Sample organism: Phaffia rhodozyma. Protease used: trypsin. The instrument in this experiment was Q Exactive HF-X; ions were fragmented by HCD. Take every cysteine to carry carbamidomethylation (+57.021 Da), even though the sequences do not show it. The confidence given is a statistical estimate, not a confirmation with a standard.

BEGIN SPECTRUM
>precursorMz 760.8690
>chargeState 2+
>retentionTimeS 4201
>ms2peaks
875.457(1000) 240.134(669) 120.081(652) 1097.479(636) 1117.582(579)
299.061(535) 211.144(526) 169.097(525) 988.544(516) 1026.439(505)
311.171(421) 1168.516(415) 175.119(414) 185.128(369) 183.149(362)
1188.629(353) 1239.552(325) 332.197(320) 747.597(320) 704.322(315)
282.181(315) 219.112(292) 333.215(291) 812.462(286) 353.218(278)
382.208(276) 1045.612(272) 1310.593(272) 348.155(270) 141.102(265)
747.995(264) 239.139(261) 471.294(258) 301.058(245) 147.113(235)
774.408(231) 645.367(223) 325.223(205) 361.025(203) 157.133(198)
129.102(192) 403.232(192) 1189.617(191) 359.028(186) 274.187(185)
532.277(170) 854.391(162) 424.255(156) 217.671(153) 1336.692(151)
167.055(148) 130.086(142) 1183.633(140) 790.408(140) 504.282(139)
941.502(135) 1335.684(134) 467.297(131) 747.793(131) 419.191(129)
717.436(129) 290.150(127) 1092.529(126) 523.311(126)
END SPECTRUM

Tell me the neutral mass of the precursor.
The value is 1519.723 Da, the product of (m/z − 1.00728) and 2.

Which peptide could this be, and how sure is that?
LPAAAAGDMCMVSVK, 0.99

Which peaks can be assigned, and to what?
y1 at 147.113, y3 at 333.215, y7 at 854.391, y9 at 1026.439, y10 at 1097.479, y11 at 1168.516, y12 at 1239.552, y13 at 1310.593, y14^2 at 704.322, b2 at 211.144, b3 at 282.181, b4 at 353.218, b5 at 424.255, y1-H2O at 129.102, y1-NH3 at 130.086, y7-NH3^2 at 419.191, a2 at 183.149, a4 at 325.223, internal PAA at 240.134, internal PAAA at 311.171, internal PAAAA at 382.208

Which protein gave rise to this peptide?
60s ribosomal protein l23 (A0A0F7SES1), residues 52 to 66.

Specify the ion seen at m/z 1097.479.
The annotation at m/z 1097.479 is y10, which stands for the last 10 residues (AGDMCMVSVK), charge 1+.

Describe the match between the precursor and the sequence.
The error is +2.5 ppm relative to the theoretical m/z of 760.8671.